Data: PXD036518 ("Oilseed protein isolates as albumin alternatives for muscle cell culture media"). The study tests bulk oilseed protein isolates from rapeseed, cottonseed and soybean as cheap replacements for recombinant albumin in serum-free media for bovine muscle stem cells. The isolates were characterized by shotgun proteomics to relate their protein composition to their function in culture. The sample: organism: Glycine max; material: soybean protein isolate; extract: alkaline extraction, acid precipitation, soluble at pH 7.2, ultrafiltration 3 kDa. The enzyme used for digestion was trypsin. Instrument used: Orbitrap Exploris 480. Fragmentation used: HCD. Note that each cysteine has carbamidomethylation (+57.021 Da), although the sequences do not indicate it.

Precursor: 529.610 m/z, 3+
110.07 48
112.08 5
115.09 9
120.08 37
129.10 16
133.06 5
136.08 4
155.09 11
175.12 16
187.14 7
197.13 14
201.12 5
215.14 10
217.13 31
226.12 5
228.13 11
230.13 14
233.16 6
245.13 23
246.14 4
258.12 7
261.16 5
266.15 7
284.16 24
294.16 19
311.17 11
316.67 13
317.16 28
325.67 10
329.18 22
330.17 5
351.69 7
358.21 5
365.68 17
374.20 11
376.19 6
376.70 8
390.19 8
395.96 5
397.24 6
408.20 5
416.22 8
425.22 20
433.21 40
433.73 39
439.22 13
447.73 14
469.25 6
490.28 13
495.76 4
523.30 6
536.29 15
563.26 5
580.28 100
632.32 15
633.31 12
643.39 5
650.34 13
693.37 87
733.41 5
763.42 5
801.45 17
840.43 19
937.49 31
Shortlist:
- HK(fo)NKNPFLFGSNR (confidence 70%)
- (fo)-HKNKNPFLFGSNR (confidence 20%)
Measured neutral mass: 1585.808 Da
Peak annotations (best match): 110.07 -> imm. H | 120.08 -> imm. F | 175.12 -> y1 | 217.13 -> PF-CO internal | 233.16 -> FL-CO internal | 245.13 -> PF internal | 261.16 -> FL internal | 294.16 -> b2 | 316.67 -> b5-H2O++ | 317.16 -> b5-NH3++ | 325.67 -> b5++ | 358.21 -> PFL internal | 365.68 -> b6-NH3++ | 374.20 -> b6++ | 376.19 -> y3 | 390.19 -> b3-H2O | 408.20 -> b3 | 433.21 -> y4 | 439.22 -> b7-NH3++ | 447.73 -> b7++ | 469.25 -> y8++ | 495.76 -> b8-NH3++ | 536.29 -> b4 | 563.26 -> y5-NH3 | 580.28 -> y5 | 632.32 -> b5-H2O | 633.31 -> b5-NH3 | 650.34 -> b5 | 693.37 -> y6 | 840.43 -> y7 | 937.49 -> y8